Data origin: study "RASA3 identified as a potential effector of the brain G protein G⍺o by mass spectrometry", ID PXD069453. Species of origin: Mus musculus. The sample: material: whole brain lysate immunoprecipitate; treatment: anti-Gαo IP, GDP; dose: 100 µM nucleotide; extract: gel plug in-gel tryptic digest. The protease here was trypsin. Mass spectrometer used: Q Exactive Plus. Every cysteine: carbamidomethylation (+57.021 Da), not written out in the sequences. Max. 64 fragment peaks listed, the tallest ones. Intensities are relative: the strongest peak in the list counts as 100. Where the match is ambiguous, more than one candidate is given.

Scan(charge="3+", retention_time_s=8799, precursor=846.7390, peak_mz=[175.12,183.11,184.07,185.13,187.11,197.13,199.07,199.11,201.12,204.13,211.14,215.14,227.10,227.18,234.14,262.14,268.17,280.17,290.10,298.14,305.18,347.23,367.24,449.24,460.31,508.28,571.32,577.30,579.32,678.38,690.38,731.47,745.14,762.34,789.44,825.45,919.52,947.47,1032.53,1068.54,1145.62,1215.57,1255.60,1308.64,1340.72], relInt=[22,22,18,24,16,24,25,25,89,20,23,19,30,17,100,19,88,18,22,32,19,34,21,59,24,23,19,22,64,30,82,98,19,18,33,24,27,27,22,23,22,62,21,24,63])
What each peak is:
204.13,y2 +GK
305.18,y3 +T
449.24,y5 +GS
577.30,y6 +Q
690.38,y7 +L
789.44,y8 +V
1032.53,y10 +DQ
1145.62,y11 +I
201.12,b2 +LS
187.11,y2-NH3
183.11,b2-H2O
298.14,b3-H2O
290.10,internal SDS
Best match: LSDSSTEFM[Oxidation]HEIIDQVLQGSTGK [very likely]
Elemental formula: C107H172N28O41S
Precursor mass error: -0.1 ppm
Source protein: Calmin (Clmn, Q8C5W0)
Organism: Mus musculus
Measured neutral mass: 2537.195 Da